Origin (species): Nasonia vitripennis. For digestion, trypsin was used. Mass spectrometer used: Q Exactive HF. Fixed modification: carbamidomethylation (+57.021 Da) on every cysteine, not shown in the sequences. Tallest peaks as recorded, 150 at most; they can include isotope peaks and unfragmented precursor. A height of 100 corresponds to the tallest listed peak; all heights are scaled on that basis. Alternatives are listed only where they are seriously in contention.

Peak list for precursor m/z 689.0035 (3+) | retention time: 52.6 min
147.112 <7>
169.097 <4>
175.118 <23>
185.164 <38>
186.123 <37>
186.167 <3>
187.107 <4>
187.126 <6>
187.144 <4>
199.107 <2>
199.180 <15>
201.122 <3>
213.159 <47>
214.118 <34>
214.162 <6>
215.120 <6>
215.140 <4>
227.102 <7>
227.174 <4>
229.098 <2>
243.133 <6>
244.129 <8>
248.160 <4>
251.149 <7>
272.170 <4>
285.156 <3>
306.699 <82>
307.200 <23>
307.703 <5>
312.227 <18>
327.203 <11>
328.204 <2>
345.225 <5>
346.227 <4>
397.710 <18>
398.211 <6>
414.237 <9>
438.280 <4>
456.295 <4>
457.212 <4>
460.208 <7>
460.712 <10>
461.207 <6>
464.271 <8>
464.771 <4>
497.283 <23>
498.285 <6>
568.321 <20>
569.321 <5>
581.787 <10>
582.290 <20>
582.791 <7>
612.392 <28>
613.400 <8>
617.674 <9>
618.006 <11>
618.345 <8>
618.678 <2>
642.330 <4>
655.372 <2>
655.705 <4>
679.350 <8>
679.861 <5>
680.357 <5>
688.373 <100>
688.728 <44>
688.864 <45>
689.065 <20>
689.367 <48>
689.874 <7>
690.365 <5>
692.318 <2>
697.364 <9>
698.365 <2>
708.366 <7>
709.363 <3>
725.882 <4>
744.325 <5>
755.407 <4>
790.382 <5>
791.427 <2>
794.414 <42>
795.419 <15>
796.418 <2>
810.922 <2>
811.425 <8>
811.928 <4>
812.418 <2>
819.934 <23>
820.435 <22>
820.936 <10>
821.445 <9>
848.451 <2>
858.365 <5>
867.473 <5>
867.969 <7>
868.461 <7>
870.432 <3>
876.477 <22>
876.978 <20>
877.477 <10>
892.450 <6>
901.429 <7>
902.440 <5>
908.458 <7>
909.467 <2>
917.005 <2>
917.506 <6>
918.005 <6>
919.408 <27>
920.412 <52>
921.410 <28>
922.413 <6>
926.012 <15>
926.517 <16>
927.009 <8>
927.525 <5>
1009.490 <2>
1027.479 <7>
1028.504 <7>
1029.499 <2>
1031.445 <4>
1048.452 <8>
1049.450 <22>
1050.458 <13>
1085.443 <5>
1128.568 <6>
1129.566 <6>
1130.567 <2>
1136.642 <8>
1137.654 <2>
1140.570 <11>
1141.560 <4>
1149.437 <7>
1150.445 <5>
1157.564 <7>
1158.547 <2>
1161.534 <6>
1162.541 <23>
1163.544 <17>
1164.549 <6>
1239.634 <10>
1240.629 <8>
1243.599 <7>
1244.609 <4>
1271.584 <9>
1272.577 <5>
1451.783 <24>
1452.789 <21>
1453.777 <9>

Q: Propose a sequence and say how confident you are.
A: KDGIPMLDTGENPEAPQPR 99%

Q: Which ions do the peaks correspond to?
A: 175.118: y1, 272.170: y2, 497.283: y4, 568.321: y5, 697.364: y6, 794.414: y7, 397.710: y7 2+, 908.458: y8, 244.129: b2, 414.237: b4, 642.330: b6, 755.407: b7, 870.432: b8, 1028.504: b10, 1157.564: b11, 1271.584: b12, 679.350: y6-H2O, 227.102: b2-NH3, 199.107: b4-NH3 2+, 1243.599: a12, 457.212: int PMLD, 461.207: int MLDT, 398.211: y7 2+ isotope, 498.285: y4 isotope, 569.321: y5 isotope, 680.357: y6-H2O isotope, 698.365: y6 isotope, 795.419: y7 isotope, 796.418: y7 2nd isotope, 909.467: y8 isotope, 1029.499: b10 isotope, 1244.609: a12 isotope, 1272.577: b12 isotope
Likely interfering peptide: NVIEPMACDGLR (2+), giving 214.118: b2, 327.203: b3, 345.225: y3, 919.408: y8, 1048.452: y9, 1161.534: y10